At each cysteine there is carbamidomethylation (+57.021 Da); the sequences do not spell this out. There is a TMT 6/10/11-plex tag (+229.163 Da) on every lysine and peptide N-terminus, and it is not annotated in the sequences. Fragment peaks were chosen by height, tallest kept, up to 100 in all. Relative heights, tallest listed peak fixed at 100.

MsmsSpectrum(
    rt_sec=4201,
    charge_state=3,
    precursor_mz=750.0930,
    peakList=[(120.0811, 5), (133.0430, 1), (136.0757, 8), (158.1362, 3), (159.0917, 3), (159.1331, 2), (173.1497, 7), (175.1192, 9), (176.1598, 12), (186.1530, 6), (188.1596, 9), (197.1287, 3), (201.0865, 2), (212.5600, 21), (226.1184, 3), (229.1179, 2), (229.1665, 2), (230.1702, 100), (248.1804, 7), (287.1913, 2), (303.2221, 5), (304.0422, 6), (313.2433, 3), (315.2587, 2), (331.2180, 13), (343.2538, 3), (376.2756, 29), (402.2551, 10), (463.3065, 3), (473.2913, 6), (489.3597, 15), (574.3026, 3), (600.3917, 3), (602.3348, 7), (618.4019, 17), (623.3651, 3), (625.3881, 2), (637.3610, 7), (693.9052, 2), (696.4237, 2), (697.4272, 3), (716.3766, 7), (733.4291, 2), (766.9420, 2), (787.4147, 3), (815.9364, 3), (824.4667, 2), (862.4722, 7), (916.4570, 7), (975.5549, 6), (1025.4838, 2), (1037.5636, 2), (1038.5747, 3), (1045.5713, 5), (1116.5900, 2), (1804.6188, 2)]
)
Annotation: y(1) +K 376.2756; y(2) +L 489.3597; y(3) +E 618.4019; y(4) +D 733.4291; y(5) +E 862.4722; y(6) +I 975.5549; b(1) +T 331.2180; b(2) +A 402.2551; b(3) +A 473.2913; b(4) +E 602.3348; b(5) +N 716.3766; b(6) +A 787.4147; b(7) +E 916.4570; b(8)^2 +K 637.3610; b(9)^2 +I 693.9052; b(11)^2 +ED 815.9364; y(3)-H2O 600.3917; a(1) 303.2221; tag ion 230.1702
Suggested sequence: TAAENAEKIEDELK
Assignment confidence: very strong
Lower-ranked matches: none in contention
PTMs: only the fixed ones
Elemental formula: C89[13C]12H169N20[15N]3O33
Calculated mass: 2247.2567 Da
Precursor error: +0.2 ppm
Protein: Leucine-rich repeat flightless-interacting protein 2 (Lrrfip2, Q91WK0)
Position in protein: 357-370
Taxon: Mus musculus
Precursor neutral mass: 2247.257 Da
Order not shown by the fragments: none

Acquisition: The origin of the sample is Mus musculus. Conditions of this sample: material: liver. Proteolytic enzyme: trypsin. The mass spectrometer was Q Exactive HF.